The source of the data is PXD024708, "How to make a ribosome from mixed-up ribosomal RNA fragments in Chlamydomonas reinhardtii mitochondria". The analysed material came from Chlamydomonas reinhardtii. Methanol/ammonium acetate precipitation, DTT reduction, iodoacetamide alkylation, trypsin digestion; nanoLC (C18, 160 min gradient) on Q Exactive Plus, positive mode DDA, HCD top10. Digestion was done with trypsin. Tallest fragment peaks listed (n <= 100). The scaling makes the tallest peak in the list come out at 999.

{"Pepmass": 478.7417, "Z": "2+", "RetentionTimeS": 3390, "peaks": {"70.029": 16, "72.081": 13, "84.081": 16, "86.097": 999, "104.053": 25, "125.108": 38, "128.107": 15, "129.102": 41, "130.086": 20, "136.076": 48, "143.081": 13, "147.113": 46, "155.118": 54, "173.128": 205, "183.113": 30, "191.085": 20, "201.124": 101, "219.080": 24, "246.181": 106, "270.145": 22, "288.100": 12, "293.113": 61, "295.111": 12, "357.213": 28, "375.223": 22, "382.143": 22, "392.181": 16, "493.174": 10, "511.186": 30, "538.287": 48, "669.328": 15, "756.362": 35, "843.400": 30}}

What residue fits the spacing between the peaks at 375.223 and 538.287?
The residue matching the gap of 163.064 is tyrosine (Y), residue mass 163.063.

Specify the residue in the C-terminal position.
Residue: lysine (K).

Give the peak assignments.
imm L/I 86.097; a2 173.128; y2 246.181; b2 201.124; YE internal 293.113; imm Y 136.076; y4 538.287; y1 147.113; y1-H2O 129.102; y6 756.362; y7 843.400; SMYE internal 511.186; b2-H2O 183.113; y3-H2O 357.213; imm M 104.053; SM internal 219.080; y3 375.223; b3-H2O 270.145; SMY internal 382.143; SM-CO internal 191.085; y1-NH3 130.086; imm K-NH3 84.081; YEV internal 392.181; y5 669.328; imm V 72.081; MY internal 295.111

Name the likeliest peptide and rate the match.
1. LSSMYEVK 99%